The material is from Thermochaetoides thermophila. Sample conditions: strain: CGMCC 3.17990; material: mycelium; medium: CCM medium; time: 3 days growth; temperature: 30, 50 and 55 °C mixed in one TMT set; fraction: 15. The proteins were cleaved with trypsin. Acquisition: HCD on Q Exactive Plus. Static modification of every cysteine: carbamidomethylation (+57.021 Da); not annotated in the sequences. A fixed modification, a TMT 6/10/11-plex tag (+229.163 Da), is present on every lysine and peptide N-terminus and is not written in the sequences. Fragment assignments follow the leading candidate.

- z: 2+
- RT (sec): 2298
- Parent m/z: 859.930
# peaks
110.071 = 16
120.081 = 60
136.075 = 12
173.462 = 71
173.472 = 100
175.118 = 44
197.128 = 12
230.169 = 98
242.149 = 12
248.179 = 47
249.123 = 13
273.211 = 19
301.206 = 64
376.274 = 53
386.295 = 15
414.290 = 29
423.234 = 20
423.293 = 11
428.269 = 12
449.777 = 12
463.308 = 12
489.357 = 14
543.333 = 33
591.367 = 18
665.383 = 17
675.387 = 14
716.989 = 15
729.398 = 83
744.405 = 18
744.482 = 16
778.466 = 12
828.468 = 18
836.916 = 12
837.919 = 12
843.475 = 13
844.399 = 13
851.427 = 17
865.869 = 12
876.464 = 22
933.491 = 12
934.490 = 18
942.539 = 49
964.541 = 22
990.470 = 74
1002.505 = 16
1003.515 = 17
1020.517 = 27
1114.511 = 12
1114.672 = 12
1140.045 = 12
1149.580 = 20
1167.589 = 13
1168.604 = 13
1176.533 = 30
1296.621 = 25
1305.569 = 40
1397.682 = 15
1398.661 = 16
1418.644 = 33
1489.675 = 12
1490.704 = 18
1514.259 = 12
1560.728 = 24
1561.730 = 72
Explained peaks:
mz,ion
175.118,y(1)+
423.234,y(3)+
990.470,y(8)+
1176.533,y(10)+
1305.569,y(11)+
1418.644,y(12)+
301.206,b(1)+
414.290,b(2)+
543.333,b(3)+
729.398,b(5)+
876.464,b(6)+
933.491,b(7)+
1020.517,b(8)+
1167.589,b(9)+
1296.621,b(10)+
1397.682,b(11)+
1002.505,b(8)-H2O+
1149.580,b(9)-H2O+
273.211,a(1)+
386.295,a(2)+
851.427,prec-NH3++
249.123,int TF
120.081,immonium F
230.169,whole tag
1003.515,b(8)-H2O+ iso1
Top hit: AIEADFGSFETFR
Reliability: 99%
Mods: only the fixed ones; Share of listed intensity explained: 49%; Protein match: Superoxide dismutase (CTHT_0019550, G0S339); Species: Chaetomium thermophilum; Residues the ladder does not order: A4-D5